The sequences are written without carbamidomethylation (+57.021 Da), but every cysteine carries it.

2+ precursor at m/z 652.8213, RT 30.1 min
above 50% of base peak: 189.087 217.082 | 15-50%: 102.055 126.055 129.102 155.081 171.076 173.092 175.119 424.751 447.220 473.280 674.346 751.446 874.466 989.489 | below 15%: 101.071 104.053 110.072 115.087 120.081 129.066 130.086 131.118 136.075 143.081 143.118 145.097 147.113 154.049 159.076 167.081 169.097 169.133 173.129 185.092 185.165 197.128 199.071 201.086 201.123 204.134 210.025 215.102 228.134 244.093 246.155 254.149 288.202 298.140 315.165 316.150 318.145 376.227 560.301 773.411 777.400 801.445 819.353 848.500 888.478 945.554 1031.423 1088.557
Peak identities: 147.113 = y1; 204.134 = y2; 447.220 = y4; 560.301 = y5; 674.346 = y6; 773.411 = y7; 874.466 = y8; 989.489 = y9; 1088.557 = y10; 217.082 = b2; 316.150 = b3; 129.102 = y1-H2O; 130.086 = y1-NH3; 315.165 = y3-H2O; 199.071 = b2-H2O; 298.140 = b3-H2O; 189.087 = a2; 102.055 = Imm-E
Candidate sequences: {"SEVDTVNLNEGK": "confident, 99%"}
Formula: C53H89N15O23
Theoretical neutral mass: 1303.6256 Da
Share of listed intensity explained: 43%
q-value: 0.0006
Neutral mass: 1303.628 Da
Order not shown by the fragments: S1-E2, N9-E10

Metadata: The analysed material came from Phaeocystis antarctica. Digested with trypsin. The instrument was Q Exactive.